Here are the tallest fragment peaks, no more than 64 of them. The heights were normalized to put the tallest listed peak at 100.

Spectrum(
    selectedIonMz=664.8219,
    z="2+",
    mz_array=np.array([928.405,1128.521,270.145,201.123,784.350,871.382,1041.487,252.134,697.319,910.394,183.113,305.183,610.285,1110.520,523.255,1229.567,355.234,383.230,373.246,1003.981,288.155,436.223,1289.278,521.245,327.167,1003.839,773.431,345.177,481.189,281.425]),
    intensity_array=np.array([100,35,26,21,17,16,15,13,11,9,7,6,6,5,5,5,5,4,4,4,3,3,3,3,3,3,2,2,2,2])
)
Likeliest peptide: VTSIGSSSSSMGTK [very high]
PTMs: none
Formula: C52H93N15O23S
Theoretical neutral mass: 1327.6289 Da
Bond coverage: 11 of 13
Source protein: Endoribonuclease YSH1 (YSH1, Q06224)
Residues: 110-123
Neutral mass: 1327.629 Da
Peaks accounted for: y10 at 928.405 | y12 at 1128.521 | b3-H2O at 270.145 | b2 at 201.123 | y8 at 784.350 | y9 at 871.382 | y11 at 1041.487 | y7 at 697.319 | y10-H2O at 910.394 | b2-H2O at 183.113 | y3 at 305.183 | y6 at 610.285 | y12-H2O at 1110.520 | y5 at 523.255 | y13 at 1229.567 | b4-H2O at 383.230 | b3 at 288.155 | y4 at 436.223 | y11²⁺ at 521.245 | internal-SIGS at 345.177

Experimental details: Biological source: Saccharomyces cerevisiae. Recorded for this sample: material: affinity pull-down eluate. For digestion, trypsin was used. Acquired on Orbitrap Fusion Lumos. These are deconvoluted peaks, so an ion of higher charge, the precursor included, can appear at its 1+ m/z.